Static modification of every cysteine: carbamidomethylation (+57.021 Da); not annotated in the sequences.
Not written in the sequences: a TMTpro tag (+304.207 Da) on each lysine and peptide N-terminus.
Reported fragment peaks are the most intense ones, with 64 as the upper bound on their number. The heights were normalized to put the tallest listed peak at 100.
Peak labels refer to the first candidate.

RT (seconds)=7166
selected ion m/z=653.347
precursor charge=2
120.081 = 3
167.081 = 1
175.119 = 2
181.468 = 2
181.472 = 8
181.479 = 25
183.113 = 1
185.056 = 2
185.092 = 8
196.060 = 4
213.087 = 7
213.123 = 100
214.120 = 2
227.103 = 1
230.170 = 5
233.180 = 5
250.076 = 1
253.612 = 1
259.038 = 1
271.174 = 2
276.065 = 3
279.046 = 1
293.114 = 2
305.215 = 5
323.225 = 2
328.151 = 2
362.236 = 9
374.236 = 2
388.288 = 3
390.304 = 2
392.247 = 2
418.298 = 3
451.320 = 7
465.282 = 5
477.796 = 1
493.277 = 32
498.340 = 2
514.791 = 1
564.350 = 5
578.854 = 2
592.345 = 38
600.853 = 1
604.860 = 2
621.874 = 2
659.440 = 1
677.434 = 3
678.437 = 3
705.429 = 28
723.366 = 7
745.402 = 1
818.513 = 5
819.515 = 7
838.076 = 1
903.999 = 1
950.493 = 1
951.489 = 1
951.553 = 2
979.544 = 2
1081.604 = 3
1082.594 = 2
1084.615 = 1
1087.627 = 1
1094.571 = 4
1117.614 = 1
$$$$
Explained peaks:
185.092 → int(DP-CO)
213.087 → int(DP)
213.123 → y2
276.065 → int(CD)
305.215 → whole tag
328.151 → y3
362.236 → b1
465.282 → a2
493.277 → b2
564.350 → a3
592.345 → b3
677.434 → a4
705.429 → b4
818.513 → b5
First choice: GMVLLCDPP
How sure: 0.99
Chemical formula: C51[13C]7H97N11[15N]2O16S2; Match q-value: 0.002; Stretches of unproven order: none

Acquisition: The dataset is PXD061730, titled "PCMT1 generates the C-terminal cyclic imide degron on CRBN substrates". Species in the dataset: Homo sapiens and Mus musculus. The sample: run type: fraction series; material: hippocampus; tmt channels: wild type and Crbn knockout mice (4 each); fraction: 4. The proteins had been digested by trypsin. How were the spectra acquired? On Orbitrap Eclipse, using HCD.